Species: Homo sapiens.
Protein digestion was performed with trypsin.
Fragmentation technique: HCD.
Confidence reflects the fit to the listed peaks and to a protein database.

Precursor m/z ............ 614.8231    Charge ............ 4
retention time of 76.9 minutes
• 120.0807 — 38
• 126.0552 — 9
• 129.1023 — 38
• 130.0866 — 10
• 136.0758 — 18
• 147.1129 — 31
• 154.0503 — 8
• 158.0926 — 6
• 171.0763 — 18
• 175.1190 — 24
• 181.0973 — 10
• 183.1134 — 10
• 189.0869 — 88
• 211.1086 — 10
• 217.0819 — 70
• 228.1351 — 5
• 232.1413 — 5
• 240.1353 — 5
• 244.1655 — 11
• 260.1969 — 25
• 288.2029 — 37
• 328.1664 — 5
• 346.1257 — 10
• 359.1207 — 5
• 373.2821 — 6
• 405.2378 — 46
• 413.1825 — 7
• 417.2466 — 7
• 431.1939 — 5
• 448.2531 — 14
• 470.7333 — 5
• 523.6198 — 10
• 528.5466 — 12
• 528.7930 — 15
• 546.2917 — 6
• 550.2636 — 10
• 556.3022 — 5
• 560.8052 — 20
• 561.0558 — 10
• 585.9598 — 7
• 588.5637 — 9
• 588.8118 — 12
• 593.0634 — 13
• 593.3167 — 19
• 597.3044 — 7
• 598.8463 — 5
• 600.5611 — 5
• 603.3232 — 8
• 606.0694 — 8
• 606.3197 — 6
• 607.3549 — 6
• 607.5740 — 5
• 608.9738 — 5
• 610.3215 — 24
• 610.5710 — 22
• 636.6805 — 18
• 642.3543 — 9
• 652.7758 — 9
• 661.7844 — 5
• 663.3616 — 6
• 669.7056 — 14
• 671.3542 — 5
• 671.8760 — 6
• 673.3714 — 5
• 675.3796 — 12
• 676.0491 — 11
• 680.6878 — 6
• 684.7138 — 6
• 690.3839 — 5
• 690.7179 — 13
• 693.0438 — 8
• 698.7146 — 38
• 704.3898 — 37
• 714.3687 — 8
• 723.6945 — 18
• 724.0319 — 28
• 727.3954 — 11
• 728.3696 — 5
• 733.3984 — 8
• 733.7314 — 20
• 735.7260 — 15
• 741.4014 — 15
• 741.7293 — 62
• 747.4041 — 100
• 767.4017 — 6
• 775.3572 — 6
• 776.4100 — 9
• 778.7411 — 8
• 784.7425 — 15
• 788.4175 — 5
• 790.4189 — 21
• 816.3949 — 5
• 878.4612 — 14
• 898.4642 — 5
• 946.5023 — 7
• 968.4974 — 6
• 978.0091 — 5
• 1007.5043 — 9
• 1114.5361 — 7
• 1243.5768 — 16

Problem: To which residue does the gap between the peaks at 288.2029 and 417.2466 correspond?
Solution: The interval measures 129.0437 and matches glutamate (E), residue mass 129.0426.

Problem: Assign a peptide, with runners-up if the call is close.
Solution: SEESVSRLPEEIRRLEEELR (very high, 99%)

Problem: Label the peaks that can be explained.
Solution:
* 175.1190 = y1
* 288.2029 = y2
* 417.2466 = y3
* 546.2917 = y4
* 788.4175 = y6
* 607.3549 = y9++
* 405.2378 = y9+++
* 671.8760 = y10++
* 448.2531 = y10+++
* 523.6198 = y12+++
* 642.3543 = y15+++
* 675.3796 = y16+++
* 704.3898 = y17+++
* 528.5466 = y17++++
* 747.4041 = y18+++
* 560.8052 = y18++++
* 790.4189 = y19+++
* 593.0634 = y19++++
* 217.0819 = b2
* 346.1257 = b3
* 775.3572 = b7
* 1114.5361 = b10
* 1243.5768 = b11
* 680.6878 = b17+++
* 723.6945 = b18+++
* 158.0926 = y1-NH3
* 598.8463 = y9-NH3++
* 663.3616 = y10-NH3++
* 727.3954 = y11-H2O++
* 776.4100 = y12-NH3++
* 189.0869 = a2
* 610.3215 = p-H2O++++
* 610.5710 = p-NH3++++
* 528.7930 = y17++++ isotope
* 561.0558 = y18++++ isotope
* 593.3167 = y19++++ isotope
* 724.0319 = b18+++ isotope